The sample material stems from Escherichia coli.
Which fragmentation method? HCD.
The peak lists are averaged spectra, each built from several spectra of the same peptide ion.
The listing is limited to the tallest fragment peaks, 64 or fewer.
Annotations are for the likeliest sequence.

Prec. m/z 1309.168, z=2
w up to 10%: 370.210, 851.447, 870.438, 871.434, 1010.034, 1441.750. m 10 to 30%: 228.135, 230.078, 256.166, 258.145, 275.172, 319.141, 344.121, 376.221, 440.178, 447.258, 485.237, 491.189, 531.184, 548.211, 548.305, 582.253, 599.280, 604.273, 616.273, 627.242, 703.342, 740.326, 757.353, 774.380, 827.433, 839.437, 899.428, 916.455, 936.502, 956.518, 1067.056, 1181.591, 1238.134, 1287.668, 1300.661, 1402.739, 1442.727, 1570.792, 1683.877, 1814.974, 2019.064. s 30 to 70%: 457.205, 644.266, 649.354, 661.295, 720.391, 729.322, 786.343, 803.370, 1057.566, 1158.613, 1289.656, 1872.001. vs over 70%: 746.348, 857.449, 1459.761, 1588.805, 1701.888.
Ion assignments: 228.135: internal IN; 230.078: internal ND; 256.166: b2; 258.145: y2-NH3; 275.172: y2; 319.141: internal NFG; 344.121: internal NDN; 370.210: b3; 376.221: y3; 447.258: y4; 457.205: internal INDN; 485.237: b4; 491.189: internal NDNF; 548.305: y5; 582.253: b5-NH3; 599.280: b5; 649.354: y6; 720.391: y7; 729.322: b6-NH3; 746.348: b6; 786.343: b7-NH3; 803.370: b7; 839.437: y8-H2O; 851.447: y16 2+; 857.449: y8; 899.428: b8-NH3; 916.455: b8; 936.502: y18 2+; 956.518: y9; 1010.034: y19 2+; 1057.566: y10; 1067.056: y20 2+; 1181.591: y22 2+; 1238.134: y23 2+; 1289.656: y12; 1300.661: parent-NH3 2+; 1402.739: y13; 1570.792: y15-H2O; 1588.805: y15; 1683.877: y16-H2O; 1701.888: y16; 1814.974: y17; 1872.001: y18; 2019.064: y19
Putative peptide: [Carbamyl]-VINDNFGIIEGLMTTVHATTATQK (0.99)
Modifications: carbamylation on the N-terminus
Elemental formula: C113H185N31O38S
Share of listed intensity explained: 74%
Bonds covered: 20 of 23